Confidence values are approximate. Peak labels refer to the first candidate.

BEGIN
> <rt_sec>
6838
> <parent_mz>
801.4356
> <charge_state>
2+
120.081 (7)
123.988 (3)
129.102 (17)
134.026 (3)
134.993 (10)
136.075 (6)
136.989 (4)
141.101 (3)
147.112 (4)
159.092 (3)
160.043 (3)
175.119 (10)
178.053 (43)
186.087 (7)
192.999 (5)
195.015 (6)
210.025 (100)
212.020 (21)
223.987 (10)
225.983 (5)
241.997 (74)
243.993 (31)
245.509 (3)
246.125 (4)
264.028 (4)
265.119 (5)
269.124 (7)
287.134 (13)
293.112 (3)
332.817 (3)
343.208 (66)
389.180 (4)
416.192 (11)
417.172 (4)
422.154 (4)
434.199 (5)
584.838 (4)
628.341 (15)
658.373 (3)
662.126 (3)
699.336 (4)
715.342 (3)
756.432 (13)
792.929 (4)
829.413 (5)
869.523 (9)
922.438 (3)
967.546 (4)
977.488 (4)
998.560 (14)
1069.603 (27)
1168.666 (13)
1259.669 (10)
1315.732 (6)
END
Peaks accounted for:
y(1): 175.119
y(3): 343.208
y(6): 628.341
y(7): 756.432
y(8): 869.523
y(9): 998.560
y(10): 1069.603
y(11): 1168.666
y(11)^2: 584.838
y(12): 1315.732
y(12)^2: 658.373
b(2): 186.087
b(3): 287.134
b(4): 434.199
b(12): 1259.669
b(3)-H2O: 269.124
b(4)-H2O: 416.192
b(4)-NH3: 417.172
b(7)-H2O: 715.342
b(8)-NH3: 829.413
p-NH3^2: 792.929
imm F: 120.081
Likeliest peptide: ANTFVAELKGLDPAR
Confidence: very high, 99%
Modifications: none
Elemental formula: C71H116N20O22
Order taken from the database: A1-N2, G10-D12, P13-A14

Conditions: Species in the dataset: Homo sapiens and Mus musculus. Digestion enzyme: trypsin. Instrument used: Q Exactive.